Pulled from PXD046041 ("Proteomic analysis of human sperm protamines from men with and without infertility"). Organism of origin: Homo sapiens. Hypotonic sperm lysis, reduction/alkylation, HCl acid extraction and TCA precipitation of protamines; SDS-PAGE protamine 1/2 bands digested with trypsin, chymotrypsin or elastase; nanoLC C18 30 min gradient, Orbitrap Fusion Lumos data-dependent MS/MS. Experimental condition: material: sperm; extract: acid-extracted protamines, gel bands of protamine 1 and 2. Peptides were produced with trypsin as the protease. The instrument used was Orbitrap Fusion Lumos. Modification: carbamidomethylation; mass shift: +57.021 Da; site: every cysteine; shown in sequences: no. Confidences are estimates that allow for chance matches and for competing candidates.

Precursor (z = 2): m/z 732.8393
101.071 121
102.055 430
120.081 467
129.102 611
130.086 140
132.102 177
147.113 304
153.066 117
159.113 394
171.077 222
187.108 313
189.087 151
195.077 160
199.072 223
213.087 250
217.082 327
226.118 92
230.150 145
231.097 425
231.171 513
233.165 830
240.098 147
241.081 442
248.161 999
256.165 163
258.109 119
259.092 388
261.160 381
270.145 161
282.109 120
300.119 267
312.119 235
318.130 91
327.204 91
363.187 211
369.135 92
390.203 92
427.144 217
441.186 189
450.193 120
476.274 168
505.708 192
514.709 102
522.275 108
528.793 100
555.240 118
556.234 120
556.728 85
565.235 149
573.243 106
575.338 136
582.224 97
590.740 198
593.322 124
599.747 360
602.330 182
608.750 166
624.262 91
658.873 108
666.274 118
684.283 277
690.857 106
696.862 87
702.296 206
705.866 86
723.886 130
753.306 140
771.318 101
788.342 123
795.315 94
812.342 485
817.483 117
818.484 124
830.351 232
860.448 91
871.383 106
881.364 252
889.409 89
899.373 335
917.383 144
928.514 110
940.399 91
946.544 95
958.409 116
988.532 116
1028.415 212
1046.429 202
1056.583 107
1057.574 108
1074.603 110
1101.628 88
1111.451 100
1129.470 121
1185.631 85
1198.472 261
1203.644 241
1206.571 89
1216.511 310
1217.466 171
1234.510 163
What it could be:
- EEADKEQSETSVL - confident, 99%
Mods: none | Mass error: +0.9 ppm | Organism: Homo sapiens | Stretches of unproven order: A3-K5, T10-S11
Marked peaks: 101.071 is imm. Q, 102.055 is a1, 132.102 is y1, 231.097 is a2, 231.171 is y2, 241.081 is b2-H2O, 259.092 is b2, 300.119 is SET-H2O internal, 312.119 is b3-H2O, 318.130 is SET internal, 427.144 is b4-H2O, 450.193 is b8-H2O 2+, 514.709 is b9-H2O 2+, 555.240 is b5-H2O, 565.235 is b10-H2O 2+, 573.243 is b5, 608.750 is b11-H2O 2+, 684.283 is b6-H2O, 702.296 is b6, 812.342 is b7-H2O, 830.351 is b7, 899.373 is b8-H2O, 917.383 is b8, 1028.415 is b9-H2O, 1046.429 is b9, 1129.470 is b10-H2O, 1206.571 is y11, 1216.511 is b11-H2O, 1217.466 is b11-NH3, 1234.510 is b11
Probably co-isolated: FLEQQNKVLDTK, 2+, precursor 731.90. Ions: 147.113 is y1, 248.161 is y2, 261.160 is b2, 363.187 is y3, 390.203 is b3, 476.274 is y4, 575.338 is y5, 817.483 is y7